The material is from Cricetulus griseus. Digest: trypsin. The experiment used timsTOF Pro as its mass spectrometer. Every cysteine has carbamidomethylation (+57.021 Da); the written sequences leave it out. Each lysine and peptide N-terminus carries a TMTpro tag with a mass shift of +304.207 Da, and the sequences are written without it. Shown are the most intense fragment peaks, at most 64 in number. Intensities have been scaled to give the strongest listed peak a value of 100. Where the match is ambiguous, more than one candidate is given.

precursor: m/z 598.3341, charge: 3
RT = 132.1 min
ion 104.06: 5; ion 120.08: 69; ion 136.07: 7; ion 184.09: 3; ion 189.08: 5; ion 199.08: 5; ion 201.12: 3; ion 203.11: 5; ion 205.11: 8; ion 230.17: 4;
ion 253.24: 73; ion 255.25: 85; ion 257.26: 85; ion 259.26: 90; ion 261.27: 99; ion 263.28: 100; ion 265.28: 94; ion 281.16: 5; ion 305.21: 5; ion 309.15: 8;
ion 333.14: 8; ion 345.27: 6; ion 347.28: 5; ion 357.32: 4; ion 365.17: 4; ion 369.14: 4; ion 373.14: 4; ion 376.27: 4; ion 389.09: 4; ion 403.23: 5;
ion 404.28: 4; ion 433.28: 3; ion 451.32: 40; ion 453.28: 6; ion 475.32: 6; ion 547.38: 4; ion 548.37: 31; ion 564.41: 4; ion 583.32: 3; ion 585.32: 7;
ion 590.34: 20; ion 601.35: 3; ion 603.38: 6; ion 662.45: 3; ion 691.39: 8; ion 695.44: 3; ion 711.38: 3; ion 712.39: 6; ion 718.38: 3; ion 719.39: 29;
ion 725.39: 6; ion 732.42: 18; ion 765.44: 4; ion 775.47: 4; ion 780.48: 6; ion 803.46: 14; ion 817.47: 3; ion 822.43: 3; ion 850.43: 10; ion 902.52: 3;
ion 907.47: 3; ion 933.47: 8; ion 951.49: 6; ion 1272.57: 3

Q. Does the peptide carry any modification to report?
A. No, none.

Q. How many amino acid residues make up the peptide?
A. A total of 10 residues.

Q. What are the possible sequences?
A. VADEMTFFPK (prob. 99%)

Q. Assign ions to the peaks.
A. 120.08 -> imm F; 451.32 -> y1+; 548.37 -> y2+; 719.39 -> b4+; 590.34 -> b3+; 850.43 -> b5+; 933.47 -> b6-H2O+; 475.32 -> b2+; 951.49 -> b6+; 305.21 -> cleaved tag; 104.06 -> imm M; 404.28 -> b1+; 822.43 -> a5+; 695.44 -> y3+

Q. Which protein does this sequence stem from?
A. Torsin (Tor1b, A0A8C2N1C1), residues 304 to 313 (other genes whose proteins hold it: 1).

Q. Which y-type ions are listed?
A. y1, y2 and y3.

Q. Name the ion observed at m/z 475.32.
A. Assignment for m/z 475.32: b2+, i.e. the first 2 residues (VA), charge 1+.

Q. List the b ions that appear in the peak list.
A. b1, b2, b3, b4, b5 and b6.